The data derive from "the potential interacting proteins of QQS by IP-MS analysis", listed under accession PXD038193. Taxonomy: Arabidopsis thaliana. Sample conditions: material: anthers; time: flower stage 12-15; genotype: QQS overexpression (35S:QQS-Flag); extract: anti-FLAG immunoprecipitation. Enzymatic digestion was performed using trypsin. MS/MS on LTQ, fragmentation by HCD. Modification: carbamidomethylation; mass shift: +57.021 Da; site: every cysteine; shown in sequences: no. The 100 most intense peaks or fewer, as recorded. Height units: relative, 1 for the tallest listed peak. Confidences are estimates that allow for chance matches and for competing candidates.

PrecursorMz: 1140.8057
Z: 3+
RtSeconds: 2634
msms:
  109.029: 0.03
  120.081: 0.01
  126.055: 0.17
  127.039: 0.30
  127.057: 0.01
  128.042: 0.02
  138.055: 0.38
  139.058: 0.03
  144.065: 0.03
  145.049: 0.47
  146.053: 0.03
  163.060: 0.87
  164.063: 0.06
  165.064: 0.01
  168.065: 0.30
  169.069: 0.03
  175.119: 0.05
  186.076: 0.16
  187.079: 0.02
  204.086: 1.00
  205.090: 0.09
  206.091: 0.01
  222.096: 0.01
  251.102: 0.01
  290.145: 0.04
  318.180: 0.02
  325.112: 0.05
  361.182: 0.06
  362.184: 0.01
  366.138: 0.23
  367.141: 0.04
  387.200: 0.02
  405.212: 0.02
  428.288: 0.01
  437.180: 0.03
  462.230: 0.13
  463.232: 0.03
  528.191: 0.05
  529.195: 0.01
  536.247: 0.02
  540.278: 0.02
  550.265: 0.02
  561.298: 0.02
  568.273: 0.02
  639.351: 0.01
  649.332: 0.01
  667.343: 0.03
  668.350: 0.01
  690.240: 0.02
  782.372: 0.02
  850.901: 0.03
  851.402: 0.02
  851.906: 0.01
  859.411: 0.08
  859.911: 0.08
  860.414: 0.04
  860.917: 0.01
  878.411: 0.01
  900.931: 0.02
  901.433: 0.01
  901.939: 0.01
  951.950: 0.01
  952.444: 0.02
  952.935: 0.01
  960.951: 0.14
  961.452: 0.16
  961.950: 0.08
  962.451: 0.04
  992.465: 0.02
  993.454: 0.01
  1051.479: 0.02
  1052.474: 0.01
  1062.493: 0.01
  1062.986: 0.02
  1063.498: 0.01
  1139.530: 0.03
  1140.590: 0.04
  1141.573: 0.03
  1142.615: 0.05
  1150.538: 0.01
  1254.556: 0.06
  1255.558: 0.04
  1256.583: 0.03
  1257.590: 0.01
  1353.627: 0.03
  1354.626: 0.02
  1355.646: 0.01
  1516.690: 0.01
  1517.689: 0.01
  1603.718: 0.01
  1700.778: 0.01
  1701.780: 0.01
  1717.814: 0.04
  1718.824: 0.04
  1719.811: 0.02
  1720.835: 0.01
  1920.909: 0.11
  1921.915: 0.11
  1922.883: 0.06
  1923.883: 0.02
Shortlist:
- FGLSYVDFNN[Glycan:HexNAc2Hex8]VTADR (prob. 0.90)
Mods: an N-glycan of composition HexNAc2Hex8 on N10
Explained intensity: 59%
Observed mass: 3419.395 Da
Order not shown by the fragments: F1-L3, F8-N10
Peak labels: 204.086 (oxonium HexNAc), 138.055 (oxonium HexNAc fragment), 168.065 (oxonium HexNAc-2H2O), 366.138 (oxonium HexHexNAc), 186.076 (oxonium HexNAc-H2O), 961.452 (Y1^2 M+1), 960.951 (Y1^2), 462.230 (y4), 1921.915 (Y1 M+1), 1920.909 (Y1), 205.090 (oxonium HexNAc M+1), 961.950 (Y1^2 M+2), 859.911 (Y0^2 M+1), 859.411 (Y0^2), 361.182 (y3), 528.191 (oxonium Hex2HexNAc), 175.119 (y1), 290.145 (y2), 860.414 (Y0^2 M+2), 367.141 (oxonium HexHexNAc M+1), 1718.824 (Y0 M+1), 1717.814 (Y0), 962.451 (Y1^2 M+3), 139.058 (oxonium HexNAc fragment M+1), 667.343 (b6), 144.065 (oxonium HexNAc fragment), 463.232 (y4 M+1), 1256.583 (b11), 169.069 (oxonium HexNAc-2H2O M+1), 561.298 (y5), 405.212 (b4), 387.200 (b4-H2O), 568.273 (b5), 318.180 (b3), 1062.986 (Y2^2 M+1), 782.372 (b7), 540.278 (a5), 550.265 (b5-H2O), 1051.479 (y9), 187.079 (oxonium HexNAc-H2O M+1), 639.351 (a6), 860.917 (Y0^2 M+3), 649.332 (b6-H2O), 529.195 (oxonium Hex2HexNAc M+1), 206.091 (oxonium HexNAc M+2), 1150.538 (y10), 1062.493 (Y2^2), 1257.590 (b11 M+1), 362.184 (y3 M+1), 251.102 (internal-SY), 120.081 (F immonium), 1052.474 (y9 M+1), 668.350 (b6 M+1)